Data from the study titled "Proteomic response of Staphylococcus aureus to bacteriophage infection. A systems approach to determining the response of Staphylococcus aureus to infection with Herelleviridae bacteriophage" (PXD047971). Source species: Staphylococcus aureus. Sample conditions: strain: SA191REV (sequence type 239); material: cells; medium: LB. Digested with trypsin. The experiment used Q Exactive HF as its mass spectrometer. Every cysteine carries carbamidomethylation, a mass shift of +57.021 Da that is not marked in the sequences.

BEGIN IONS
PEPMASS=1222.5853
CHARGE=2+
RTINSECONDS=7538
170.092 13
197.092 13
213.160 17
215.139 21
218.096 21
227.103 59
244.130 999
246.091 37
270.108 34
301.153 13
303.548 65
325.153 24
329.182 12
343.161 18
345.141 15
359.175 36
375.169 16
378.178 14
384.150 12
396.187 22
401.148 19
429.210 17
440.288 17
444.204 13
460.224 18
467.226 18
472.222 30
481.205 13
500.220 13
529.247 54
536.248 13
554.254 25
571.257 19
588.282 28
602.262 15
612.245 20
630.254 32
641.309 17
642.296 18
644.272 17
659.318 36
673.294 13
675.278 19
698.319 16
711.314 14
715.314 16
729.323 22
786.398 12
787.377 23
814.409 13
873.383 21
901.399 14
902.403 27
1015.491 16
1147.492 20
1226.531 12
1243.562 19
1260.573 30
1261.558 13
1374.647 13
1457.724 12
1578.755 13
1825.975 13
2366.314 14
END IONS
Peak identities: 244.130 is y2; 375.169 is y3; 472.222 is y4; 529.247 is y5; 644.272 is y6; 715.314 is y7; 873.383 is y9; 246.091 is b2; 359.175 is b3; 460.224 is b4; 588.282 is b6; 659.318 is b7; 787.377 is b8; 1147.492 is b12; 1260.573 is b13; 227.103 is y2-NH3; 500.220 is b5-NH3; 571.257 is b6-NH3; 641.309 is b7-H2O; 642.296 is b7-NH3; 901.399 is b9-NH3; 218.096 is a2; 213.160 is LV internal; 215.139 is IT internal; 270.108 is DGP internal; 301.153 is TGAA internal; 329.182 is VSAA internal; 343.161 is DGGI internal; 345.141 is SAAD internal; 401.148 is DGPM internal
What it could be: {"NMITGAAQMDGGILVVSAADGPMPQ": "99%"}
Calculated mass: 2443.1546 Da; Error: +0.6 ppm; Matched intensity: 74%; Backbone bonds with an ion: 15 of 24; Protein's organism: Staphylococcus aureus; Cleavage: one end was not made by the enzyme; Stretches of unproven order: N1-M2, G5-A6, M9-G12, L14-V16, S17-A18, P24-Q25